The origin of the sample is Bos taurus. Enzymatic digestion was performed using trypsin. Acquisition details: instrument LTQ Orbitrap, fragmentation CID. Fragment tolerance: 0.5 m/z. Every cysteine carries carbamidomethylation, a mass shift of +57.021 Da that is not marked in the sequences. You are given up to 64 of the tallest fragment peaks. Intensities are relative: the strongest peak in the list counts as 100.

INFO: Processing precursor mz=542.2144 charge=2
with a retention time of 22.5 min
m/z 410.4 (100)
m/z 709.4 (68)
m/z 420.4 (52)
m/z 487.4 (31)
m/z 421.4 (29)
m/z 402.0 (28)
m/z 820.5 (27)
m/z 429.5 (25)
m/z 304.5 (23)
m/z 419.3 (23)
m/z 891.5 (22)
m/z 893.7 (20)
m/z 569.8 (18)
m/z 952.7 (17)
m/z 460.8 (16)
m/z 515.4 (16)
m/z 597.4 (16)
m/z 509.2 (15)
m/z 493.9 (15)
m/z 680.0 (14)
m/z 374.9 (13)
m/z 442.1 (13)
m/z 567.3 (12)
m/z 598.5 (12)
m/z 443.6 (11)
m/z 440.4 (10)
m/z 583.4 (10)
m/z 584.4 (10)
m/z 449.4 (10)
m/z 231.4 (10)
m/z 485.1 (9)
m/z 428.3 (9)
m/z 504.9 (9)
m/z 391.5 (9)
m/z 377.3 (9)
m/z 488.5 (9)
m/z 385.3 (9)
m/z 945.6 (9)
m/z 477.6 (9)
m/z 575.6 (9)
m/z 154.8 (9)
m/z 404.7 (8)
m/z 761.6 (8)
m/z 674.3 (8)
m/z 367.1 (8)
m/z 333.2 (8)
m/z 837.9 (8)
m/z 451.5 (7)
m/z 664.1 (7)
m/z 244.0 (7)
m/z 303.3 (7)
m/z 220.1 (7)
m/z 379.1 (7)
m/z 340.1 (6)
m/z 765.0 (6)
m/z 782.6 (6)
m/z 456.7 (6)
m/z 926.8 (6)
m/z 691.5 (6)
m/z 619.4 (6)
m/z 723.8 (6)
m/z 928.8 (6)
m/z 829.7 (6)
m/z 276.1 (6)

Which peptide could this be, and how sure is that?
MDQCESSAR
P(correct): 0.99

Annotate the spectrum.
333.2 (y3); 410.4 (y7-H2O(2+)); 419.3 (y7(2+)); 420.4 (y4); 691.5 (y6-H2O); 709.4 (y6); 820.5 (b7-H2O or y7-NH3); 891.5 (b8-H2O); 952.7 (y8)

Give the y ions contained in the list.
y3, y4, y6, y7 and y8.

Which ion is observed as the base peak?
The ion observed at m/z 410.4 is y7-H2O(2+). It represents the last 7 residues (QCESSAR), charge 2+ after loss of water.

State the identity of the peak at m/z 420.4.
The annotation at m/z 420.4 is y4, which stands for the last 4 residues (SSAR), charge 1+.